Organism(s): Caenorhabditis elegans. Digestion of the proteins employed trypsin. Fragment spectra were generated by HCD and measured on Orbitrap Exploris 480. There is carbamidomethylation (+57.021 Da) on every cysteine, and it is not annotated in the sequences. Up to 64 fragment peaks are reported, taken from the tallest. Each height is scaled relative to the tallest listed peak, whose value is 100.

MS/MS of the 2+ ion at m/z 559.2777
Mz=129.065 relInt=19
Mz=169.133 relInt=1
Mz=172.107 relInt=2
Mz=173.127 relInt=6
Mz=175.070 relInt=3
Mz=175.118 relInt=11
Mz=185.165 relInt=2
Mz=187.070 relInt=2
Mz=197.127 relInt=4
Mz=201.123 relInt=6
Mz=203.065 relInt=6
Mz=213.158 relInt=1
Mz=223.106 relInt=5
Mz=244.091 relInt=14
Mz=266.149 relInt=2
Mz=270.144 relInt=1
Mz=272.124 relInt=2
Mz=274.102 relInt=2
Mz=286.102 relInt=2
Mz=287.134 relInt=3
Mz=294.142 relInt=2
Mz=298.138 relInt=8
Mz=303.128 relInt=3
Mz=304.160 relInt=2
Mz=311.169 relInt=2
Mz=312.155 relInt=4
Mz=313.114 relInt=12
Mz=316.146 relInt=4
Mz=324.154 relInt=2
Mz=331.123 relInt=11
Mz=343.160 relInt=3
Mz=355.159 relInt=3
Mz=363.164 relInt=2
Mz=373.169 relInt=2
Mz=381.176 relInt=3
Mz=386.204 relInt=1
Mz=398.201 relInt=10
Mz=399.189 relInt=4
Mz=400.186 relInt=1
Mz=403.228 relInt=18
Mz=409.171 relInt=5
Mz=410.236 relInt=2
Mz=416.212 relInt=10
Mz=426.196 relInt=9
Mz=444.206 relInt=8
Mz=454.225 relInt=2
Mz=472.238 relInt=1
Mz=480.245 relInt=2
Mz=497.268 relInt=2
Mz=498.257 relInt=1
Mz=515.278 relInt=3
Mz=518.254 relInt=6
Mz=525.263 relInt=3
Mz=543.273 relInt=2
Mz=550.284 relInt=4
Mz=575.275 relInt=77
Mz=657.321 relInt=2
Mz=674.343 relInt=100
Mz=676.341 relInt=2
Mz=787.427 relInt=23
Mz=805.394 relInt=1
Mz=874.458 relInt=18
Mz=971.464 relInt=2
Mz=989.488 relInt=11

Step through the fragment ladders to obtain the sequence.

Precursor: m/z 559.2777; charge: 2+; neutral mass: 1116.541 Da.

y ladder (C-terminus first), start = water + proton (19.018):
y1 175.118: +156.100 = R
y2 304.160: +129.042 = E
y3 403.228: +99.068 = V
y4 518.254: +115.026 = D
y5 575.275: +57.021 = G
y6 674.343: +99.068 = V
y7 787.427: +113.084 = L/I
y8 874.458: +87.031 = S
y9 989.488: +115.030 = D
Spacing between the final y ion and MH+: 128.06 = a gap that may be Q, or A + G (this step gives no order)

b ladder (N-terminus first), start = proton (1.007):
b? 129.065: +128.058 = a gap that may be Q, or A + G (this step gives no order)
b? 244.091: +115.026 = D
b? 331.123: +87.032 = S
b? 444.206: +113.083 = L/I
b? 543.273: +99.067 = V

Together the steps give [128.058 Da]DSLVGDVER, with each open stretch written as its mass. L is written for L/I.

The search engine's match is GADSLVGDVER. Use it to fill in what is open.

Gap 128.058 -> GA (128.059)
The peptide's calculated mass is 1116.541 Da.

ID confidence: 99%
Identified fragments: 129.065 b2, 173.127 internal-SL-CO, 175.070 internal-DS-CO, 175.118 y1, 185.165 internal-LV-CO, 187.070 internal-AD, 201.123 internal-SL, 203.065 internal-DS, 213.158 internal-LV, 244.091 b3, 272.124 internal-VGD, 274.102 internal-ADS, 287.134 y2-NH3, 298.138 internal-DSL-H2O, 303.128 a4, 304.160 y2, 313.114 b4-H2O, 316.146 internal-DSL, 331.123 b4, 386.204 y3-NH3, 403.228 y3, 416.212 a5, 426.196 b5-H2O, 444.206 b5, 515.278 a6, 518.254 y4, 525.263 b6-H2O, 543.273 b6, 575.275 y5, 657.321 y6-NH3, 674.343 y6, 787.427 y7, 874.458 y8, 989.488 y9